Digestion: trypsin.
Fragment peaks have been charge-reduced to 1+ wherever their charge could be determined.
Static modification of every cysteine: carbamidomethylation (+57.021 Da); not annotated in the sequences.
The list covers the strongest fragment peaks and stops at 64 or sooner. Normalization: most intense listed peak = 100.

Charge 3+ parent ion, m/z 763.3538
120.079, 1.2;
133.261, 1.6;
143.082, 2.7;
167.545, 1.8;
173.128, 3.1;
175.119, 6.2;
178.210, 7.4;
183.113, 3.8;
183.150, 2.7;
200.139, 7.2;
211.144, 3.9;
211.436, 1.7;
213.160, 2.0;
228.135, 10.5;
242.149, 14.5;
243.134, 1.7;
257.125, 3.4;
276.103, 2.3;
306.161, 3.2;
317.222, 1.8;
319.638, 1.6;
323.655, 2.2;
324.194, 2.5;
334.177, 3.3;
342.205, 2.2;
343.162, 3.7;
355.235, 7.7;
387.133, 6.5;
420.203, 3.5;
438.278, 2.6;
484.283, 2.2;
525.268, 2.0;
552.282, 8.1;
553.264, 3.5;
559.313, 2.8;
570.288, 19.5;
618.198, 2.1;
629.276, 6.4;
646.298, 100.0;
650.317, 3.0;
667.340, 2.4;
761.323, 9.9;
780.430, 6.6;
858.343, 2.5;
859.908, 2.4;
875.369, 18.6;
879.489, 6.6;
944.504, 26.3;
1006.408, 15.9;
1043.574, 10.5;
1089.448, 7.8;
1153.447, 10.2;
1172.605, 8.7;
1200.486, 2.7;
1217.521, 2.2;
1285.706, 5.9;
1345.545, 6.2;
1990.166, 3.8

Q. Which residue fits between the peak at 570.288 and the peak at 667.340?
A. The step is 97.052; proline (P) has residue mass 97.053 and matches it.

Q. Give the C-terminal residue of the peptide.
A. R, arginine.

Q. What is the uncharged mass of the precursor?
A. The m/z less the proton mass (1.00728), all multiplied by 3, is 2287.040 Da.

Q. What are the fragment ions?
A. 175.119 is y1 +R; 306.161 is y2 +M; 420.203 is y3 +N; 646.298 is y5 +PE; 323.655 is y5^2+; 761.323 is y6 +D; 875.369 is y7 +N; 1006.408 is y8 +M; 1153.447 is y9 +M[+15.9949]; 228.135 is b2 +QV; 570.288 is b5 +LDN; 667.340 is b6 +P; 780.430 is b7 +L; 879.489 is b8 +V; 629.276 is y5-NH3; 858.343 is y7-NH3; 1089.448 is y9-CH4SO; 324.194 is b3-NH3; 552.282 is b5-H2O; 553.264 is b5-NH3; 650.317 is b6-NH3; 200.139 is a2; 183.150 is internal PL-CO; 211.144 is internal PL; 213.160 is internal VL; 257.125 is internal QQ; 276.103 is internal QM[+15.9949]; 343.162 is internal LDN

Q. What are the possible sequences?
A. QVLDNPLVQQM[+15.9949]MNDPENMR
P(correct): 98%
Lower-ranked matches: none

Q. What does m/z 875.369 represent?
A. m/z 875.369 is due to y7, that is, the last 7 residues (NDPENMR), charge 1+.

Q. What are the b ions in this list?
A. b2, b5, b6, b7 and b8.

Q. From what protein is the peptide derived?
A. Ubiquilin-4 (LOC118273975, A0A9R0DBW1, Spodoptera frugiperda), residues 145 to 163; the same sequence is also encoded elsewhere (other genes: 2).